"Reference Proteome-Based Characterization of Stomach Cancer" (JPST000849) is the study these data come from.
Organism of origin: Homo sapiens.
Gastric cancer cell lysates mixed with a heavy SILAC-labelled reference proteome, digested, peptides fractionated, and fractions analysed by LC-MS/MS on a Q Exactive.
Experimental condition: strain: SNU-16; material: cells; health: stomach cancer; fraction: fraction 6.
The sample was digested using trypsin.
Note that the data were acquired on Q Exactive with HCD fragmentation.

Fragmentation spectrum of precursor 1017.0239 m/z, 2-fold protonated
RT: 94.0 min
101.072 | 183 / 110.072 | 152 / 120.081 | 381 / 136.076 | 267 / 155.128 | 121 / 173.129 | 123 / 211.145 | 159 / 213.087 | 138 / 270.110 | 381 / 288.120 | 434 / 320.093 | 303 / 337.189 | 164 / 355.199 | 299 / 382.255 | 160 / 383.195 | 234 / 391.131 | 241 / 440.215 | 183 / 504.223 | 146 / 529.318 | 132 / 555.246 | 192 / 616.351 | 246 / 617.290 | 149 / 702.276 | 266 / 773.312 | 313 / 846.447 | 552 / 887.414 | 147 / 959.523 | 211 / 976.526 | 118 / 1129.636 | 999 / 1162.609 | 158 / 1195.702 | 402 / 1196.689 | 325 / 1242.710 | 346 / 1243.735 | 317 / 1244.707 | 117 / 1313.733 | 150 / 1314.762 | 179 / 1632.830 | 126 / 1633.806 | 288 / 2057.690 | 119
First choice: EGTIGDM[+15.9949]AILGITESFQVK[+8.0142]
Chance of being right: 98%
Other possibilities: none close
PTMs: oxidation on M7 and a heavy SILAC label on K19 | Molecular formula: C82[13C]6H145N19[15N]2O31S | Theoretical neutral mass: 2032.0278 Da | Source protein: T-complex protein 1 subunit beta (CCT2, P78371) | Species: Homo sapiens | Neutral mass: 2032.033 Da
Annotation: y_10 = 1129.636; y_7 = 846.447; b_3 = 288.120; b_3-18 = 270.110; immonium F = 120.081; y_11 = 1242.710; b_8-18 = 773.312; b_16-18 = 1633.806; b_7-18 = 702.276; y_5 = 616.351; b_4-18 = 383.195; y_8 = 959.523; b_6-18 = 555.246; b_5-18 = 440.215; immonium Q = 101.072; y_3 = 382.255; y_12 = 1313.733; y_4 = 529.318; y_15 = 1632.830; y_1 = 155.128